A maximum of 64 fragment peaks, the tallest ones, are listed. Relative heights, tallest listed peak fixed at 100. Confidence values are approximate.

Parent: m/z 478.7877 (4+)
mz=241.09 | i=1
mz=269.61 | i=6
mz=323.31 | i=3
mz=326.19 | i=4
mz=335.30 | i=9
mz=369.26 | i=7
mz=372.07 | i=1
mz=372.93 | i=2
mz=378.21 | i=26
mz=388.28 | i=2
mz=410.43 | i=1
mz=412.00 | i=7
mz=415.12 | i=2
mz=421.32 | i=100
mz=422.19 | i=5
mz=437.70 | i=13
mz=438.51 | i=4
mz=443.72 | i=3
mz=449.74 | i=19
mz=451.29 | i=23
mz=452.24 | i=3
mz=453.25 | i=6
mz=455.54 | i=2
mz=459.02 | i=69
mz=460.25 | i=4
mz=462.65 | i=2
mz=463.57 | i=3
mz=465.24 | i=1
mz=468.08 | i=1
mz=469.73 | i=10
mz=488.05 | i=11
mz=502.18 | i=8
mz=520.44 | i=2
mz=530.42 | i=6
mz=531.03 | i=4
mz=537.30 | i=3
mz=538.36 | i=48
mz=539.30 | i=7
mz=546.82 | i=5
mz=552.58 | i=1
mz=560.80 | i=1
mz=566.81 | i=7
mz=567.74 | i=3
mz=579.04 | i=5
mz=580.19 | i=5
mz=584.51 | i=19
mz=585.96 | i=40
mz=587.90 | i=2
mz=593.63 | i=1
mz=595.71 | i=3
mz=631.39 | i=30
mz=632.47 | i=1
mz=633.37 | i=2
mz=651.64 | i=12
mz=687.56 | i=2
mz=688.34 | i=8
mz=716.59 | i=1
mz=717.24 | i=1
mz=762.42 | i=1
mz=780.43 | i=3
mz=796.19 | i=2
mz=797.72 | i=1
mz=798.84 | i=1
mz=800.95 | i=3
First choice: [+304.2071]-K[+304.2071]HEEELSK[+304.2071]
Confidence in the match: firm
Mods: a TMTpro tag on the N-terminus, a TMTpro tag on K1 and a TMTpro tag on K8; Theoretical neutral mass: 1911.1247 Da; Cleavages seen: 6 of 7; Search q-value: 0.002; Protein match: NADPH-dependent 3-keto-steroid reductase Hsd3b5 (Hsd3b5, Q61694); Position in protein: 42-49
Fragment matches:
ion	m/z
y1 +K[+304.2071]	451.29
y2 +S	538.36
y3 +L	651.64
y4 +E	780.43
b2 2+ +[+304.2071]-K[+304.2071]H	437.70
b3 2+ +E	502.18
b4 2+ +E	566.81
b4 3+	378.21
b5 2+ +E	631.39
b5 3+	421.32
b6 2+ +L	688.34
b6 3+	459.02
b7 3+ +S	488.05
y1 isotope	452.24
y2 isotope	539.30

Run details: Taxon: Mus musculus. Digested with trypsin. Fragmentation was carried out by CID, with Orbitrap Eclipse as the instrument. Fragment tolerance: 0.5 m/z.